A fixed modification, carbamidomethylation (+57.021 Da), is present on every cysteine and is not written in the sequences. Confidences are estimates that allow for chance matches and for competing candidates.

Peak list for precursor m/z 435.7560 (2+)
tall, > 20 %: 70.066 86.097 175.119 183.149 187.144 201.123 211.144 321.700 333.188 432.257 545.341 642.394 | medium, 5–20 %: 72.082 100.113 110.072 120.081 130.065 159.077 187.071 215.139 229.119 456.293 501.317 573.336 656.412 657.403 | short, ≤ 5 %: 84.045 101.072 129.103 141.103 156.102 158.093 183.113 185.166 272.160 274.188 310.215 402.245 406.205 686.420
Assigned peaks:
* 175.119 = y1+ +R
* 333.188 = y3+ +GT
* 432.257 = y4+ +V
* 545.341 = y5+ +I
* 642.394 = y6+ +P
* 321.700 = y6++
* 229.119 = b2+ +DI
* 158.093 = y1-NH3+
* 201.123 = a2+
* 159.077 = internal-GT
* 183.149 = internal-IP-CO
* 211.144 = internal-IP
* 310.215 = internal-PIV
* 70.066 = immonium P
* 72.082 = immonium V
* 86.097 = immonium L/I
Candidate sequences:
  DIPIVGTR, confident, 99%
Chemical formula: C38H67N11O12 | Theoretical neutral mass: 869.4971 Da | Error: +0.4 ppm | Cleavages seen: 5 of 7 | Organism: Frankia alni | Order not fixed by the main ion series: D1-I2, G6-T7
Further peaks fit a co-eluting peptide: TLGVVGLGR (2+, m/z 436.27): b2+ 215.139, b3+ 272.160, y4+ 402.245, y5+ 501.317, y7+ 657.403

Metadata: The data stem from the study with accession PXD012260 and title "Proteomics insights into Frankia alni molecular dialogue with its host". The sample is from Frankia alni ACN14a. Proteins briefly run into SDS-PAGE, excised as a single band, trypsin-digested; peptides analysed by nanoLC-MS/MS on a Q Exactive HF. Recorded for this sample: strain: ACN14a. Digested with trypsin.